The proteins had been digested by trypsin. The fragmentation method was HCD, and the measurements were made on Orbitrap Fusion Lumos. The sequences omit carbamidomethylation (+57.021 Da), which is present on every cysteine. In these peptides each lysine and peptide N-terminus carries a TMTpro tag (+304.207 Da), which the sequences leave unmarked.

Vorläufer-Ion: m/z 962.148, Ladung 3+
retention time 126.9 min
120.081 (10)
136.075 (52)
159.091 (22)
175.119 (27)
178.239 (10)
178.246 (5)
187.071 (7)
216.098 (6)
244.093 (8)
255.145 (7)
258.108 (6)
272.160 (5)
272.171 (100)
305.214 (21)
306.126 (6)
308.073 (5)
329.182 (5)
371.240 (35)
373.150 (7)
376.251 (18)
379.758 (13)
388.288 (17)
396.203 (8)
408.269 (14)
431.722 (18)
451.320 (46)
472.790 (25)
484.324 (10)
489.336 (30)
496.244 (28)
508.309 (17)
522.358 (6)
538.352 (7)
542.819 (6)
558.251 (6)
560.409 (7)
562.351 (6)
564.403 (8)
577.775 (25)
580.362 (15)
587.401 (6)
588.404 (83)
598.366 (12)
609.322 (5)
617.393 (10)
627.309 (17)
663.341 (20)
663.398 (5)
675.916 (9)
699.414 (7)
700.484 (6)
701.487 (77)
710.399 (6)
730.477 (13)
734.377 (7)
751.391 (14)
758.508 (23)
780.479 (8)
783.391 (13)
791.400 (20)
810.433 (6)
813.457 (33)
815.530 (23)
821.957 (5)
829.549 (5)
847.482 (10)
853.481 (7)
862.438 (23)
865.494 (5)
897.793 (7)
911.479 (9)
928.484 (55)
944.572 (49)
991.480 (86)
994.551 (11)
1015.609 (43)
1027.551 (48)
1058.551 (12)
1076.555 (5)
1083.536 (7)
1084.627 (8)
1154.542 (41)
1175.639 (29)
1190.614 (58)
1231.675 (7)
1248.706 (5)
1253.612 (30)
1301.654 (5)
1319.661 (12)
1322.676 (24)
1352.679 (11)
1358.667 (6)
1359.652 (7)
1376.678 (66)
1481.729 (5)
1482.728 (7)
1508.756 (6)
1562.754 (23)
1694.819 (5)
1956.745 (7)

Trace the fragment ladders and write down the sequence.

The neutral mass is 2883.422 Da for the 3+ precursor at m/z 962.148.

y ions read from the C-terminal end; the starting point is water plus a proton (19.018):
y1 175.119: +156.101 = R
y2 272.171: +97.052 = P
y3 371.240: +99.069 = V
y4 484.324: +113.084 = L/I
y5 598.366: +114.042 = N
y6 699.414: +101.048 = T
y7 813.457: +114.043 = N
y8 928.484: +115.027 = D
y9 1027.551: +99.067 = V
y10 1190.614: +163.063 = Y
y11 1319.661: +129.047 = E
y12 1376.678: +57.017 = G
y13 1562.754: +186.076 = W
Remainder from the last y ion to MH+: 1321.68 = residues not identified by this step

b series, reading in from the N-terminus, initial value a proton (1.007):
b1 376.251: +375.244 = A with the terminal +304.21
b2 489.336: +113.085 = L/I
b3 588.404: +99.068 = V
b4 701.487: +113.083 = L/I
b5 758.508: +57.021 = G
b6 815.530: +57.022 = G
b7 944.572: +129.042 = E
b8 1015.609: +71.037 = A
b9 1175.639: +160.030 = C(+57.02)
b10 1322.676: +147.037 = M(+15.99)
b11 1508.756: +186.080 = W
b? 1694.819: +186.063 = perhaps W, or A + D, or E + G (order unknown)

Sequence matched: ALVIGGEACM[+15.9949]WGEYVDNTNLVPR (theoretical mass 2883.422 Da). Caveat: nothing in these steps tells L from I.

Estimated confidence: 99%
Fragment annotation: Imm-Y (136.075), Imm-W (159.091), y1+ (175.119), GE internal (187.071), NT internal (216.098), GGE internal (244.093), y2-NH3+ (255.145), GEA internal (258.108), y2+ (272.171), intact tag (305.214), CM[+15.9949] internal (308.073), TNL internal (329.182), y3+ (371.240), WGE internal (373.150), b1+ (376.251), y4+ (484.324), b2+ (489.336), a3+ (560.409), b3+ (588.404), y5+ (598.366), y6+ (699.414), b4+ (701.487), b5+ (758.508), y7+ (813.457), b6+ (815.530), y8+ (928.484), b7+ (944.572), b8+ (1015.609), y9+ (1027.551), b9+ (1175.639), y10+ (1190.614), y11-H2O+ (1301.654), y11+ (1319.661), b10+ (1322.676), y12-H2O+ (1358.667), y12-NH3+ (1359.652), y12+ (1376.678), b11+ (1508.756), y13+ (1562.754), b13+ (1694.819)